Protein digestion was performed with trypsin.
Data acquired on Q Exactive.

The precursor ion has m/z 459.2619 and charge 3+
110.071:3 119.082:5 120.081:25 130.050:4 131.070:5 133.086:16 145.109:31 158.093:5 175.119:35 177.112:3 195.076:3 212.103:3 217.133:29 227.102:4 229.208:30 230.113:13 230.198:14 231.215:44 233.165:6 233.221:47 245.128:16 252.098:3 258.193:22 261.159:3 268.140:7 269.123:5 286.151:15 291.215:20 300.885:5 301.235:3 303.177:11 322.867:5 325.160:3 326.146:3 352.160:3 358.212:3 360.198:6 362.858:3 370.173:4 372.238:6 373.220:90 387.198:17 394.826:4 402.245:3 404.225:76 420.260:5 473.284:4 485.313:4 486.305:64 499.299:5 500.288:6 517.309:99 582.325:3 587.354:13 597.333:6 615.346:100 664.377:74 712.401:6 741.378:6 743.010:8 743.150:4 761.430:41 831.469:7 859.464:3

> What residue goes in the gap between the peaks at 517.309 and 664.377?
It works out to 147.068, which fits phenylalanine (F) (residue mass 147.068).

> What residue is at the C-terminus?
Arginine (R).

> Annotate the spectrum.
615.35 b4; 517.31 y4; 373.22 b2; 404.23 y3; 664.38 y5; 486.31 b3; 761.43 y6; 175.12 y1; 145.11 intact tag; 217.13 int(PF-CO); 120.08 imm. F; 258.19 b1; 387.20 y3-NH3; 245.13 int(PF); 286.15 y2-NH3; 230.20 a1; 587.35 a4; 230.11 int(TQ); 303.18 y2; 831.47 a6; 712.40 b5; 597.33 b4-H2O; 233.17 int(FI-CO); 158.09 y1-NH3; 499.30 y4-H2O; 227.10 int(EP); 261.16 int(FI); 212.10 int(TQ-H2O); 859.46 b6; 358.21 int(PFI)

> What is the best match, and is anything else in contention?
[iTRAQ4plex]-IN[Deamidated]LEPFITQR, probability 0.99

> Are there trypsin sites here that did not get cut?
No missed cleavages.

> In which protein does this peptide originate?
(R,R)-butanediol dehydrogenase (budC, Q5FA46), residues 315 to 324.

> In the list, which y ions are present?
y1, y2, y3, y4, y5 and y6.

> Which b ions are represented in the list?
b1, b2, b3, b4, b5 and b6.